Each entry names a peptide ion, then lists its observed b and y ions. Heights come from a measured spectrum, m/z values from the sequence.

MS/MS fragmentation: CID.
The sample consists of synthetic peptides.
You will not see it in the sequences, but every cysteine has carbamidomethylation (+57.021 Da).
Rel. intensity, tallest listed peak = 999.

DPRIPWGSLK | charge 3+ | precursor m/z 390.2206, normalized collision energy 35
147.113 22 y(1)
174.118 4 y(3)++
185.098 41 b(3)++
202.629 3 y(4)++
213.087 22 b(2)
241.640 43 b(4)++
260.197 27 y(2)
290.166 257 b(5)++
344.195 999 y(6)++
347.229 55 y(3)
369.188 473 b(3)
383.206 545 b(6)++
400.737 6 y(7)++
404.250 739 y(4)
411.716 47 b(7)++
455.233 20 b(8)++
478.787 151 y(8)++
482.272 592 b(4)
511.775 15 b(9)++
527.314 45 y(9)++
579.325 30 b(5)
590.330 277 y(5)
687.382 162 y(6)
765.404 7 b(6)
800.466 1 y(7)
822.426 1 b(7)
909.458 3 b(8)

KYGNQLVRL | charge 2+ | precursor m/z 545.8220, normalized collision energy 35
288.203 170 y(2)
292.166 86 b(2)
296.148 1 b(5)++
349.187 20 b(3)
371.732 6 y(6)++
387.271 122 y(3)
402.224 7 b(7)++
463.230 29 b(4)
480.275 381 b(8)++
481.775 115 y(8)++
500.355 148 y(4)
591.289 15 b(5)
628.414 96 y(5)
704.373 43 b(6)
742.457 93 y(6)
799.478 770 y(7)
803.441 113 b(7)
962.542 999 y(8)

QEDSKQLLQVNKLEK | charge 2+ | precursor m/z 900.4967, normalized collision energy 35
276.155 85 y(2)
373.135 47 b(3)
389.239 143 y(3)
460.167 61 b(4)
517.334 62 y(4)
585.312 141 b(10)++
588.262 142 b(5)
606.869 215 y(10)++
631.377 295 y(5)
642.333 98 b(11)++
706.381 83 b(12)++
714.433 664 y(12)++
716.321 186 b(6)
730.446 179 y(6)
762.923 51 b(13)++
771.946 473 y(13)++
829.405 460 b(7)
836.467 999 y(14)++
858.504 631 y(7)
942.489 118 b(8)
971.588 248 y(8)
1070.548 56 b(9)
1084.672 137 y(9)
1169.616 47 b(10)
1212.731 126 y(10)
1283.659 23 b(11)
1340.826 34 y(11)
1427.858 83 y(12)
1524.838 97 b(13)
1542.885 35 y(13)
1653.881 35 b(14)

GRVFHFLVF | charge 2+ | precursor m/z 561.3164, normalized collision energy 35
166.086 8 y(1)
214.130 2 b(2)
265.155 52 y(2)
299.166 10 b(5)++
313.198 4 b(3)
331.687 1 y(5)++
372.701 152 b(6)++
378.239 11 y(3)
405.221 8 y(6)++
429.243 519 b(7)++
460.267 13 b(4)
478.777 999 b(8)++
525.307 22 y(4)
532.806 4 y(8)++
597.326 69 b(5)
662.366 8 y(5)
744.394 43 b(6)
857.478 116 b(7)
908.503 2 y(7)
956.547 20 b(8)

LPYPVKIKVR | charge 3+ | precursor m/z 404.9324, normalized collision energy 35
175.119 7 y(1)
201.645 1 y(3)++
211.144 39 b(2)
258.187 23 y(4)++
274.187 12 y(2)
322.234 8 y(5)++
349.715 3 b(6)++
371.769 10 y(6)++
374.207 19 b(3)
402.282 1 y(3)
420.295 433 y(7)++
470.305 3 b(8)++
471.260 2 b(4)
501.827 621 y(8)++
515.366 22 y(4)
519.839 2 b(9)++
550.353 999 y(9)++
570.329 6 b(5)
643.461 13 y(5)
698.424 9 b(6)
742.530 3 y(6)
811.508 1 b(7)
839.583 21 y(7)
1002.646 1 y(8)

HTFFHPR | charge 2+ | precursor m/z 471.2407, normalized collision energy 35
175.119 43 y(1)
239.114 440 b(2)
267.129 3 b(4)++
272.172 167 y(2)
278.653 11 y(4)++
335.658 232 b(5)++
384.185 18 b(6)++
386.182 50 b(3)
402.711 203 y(6)++
409.231 92 y(3)
533.251 64 b(4)
556.299 206 y(4)
670.310 127 b(5)
703.367 999 y(5)
767.362 34 b(6)
804.415 529 y(6)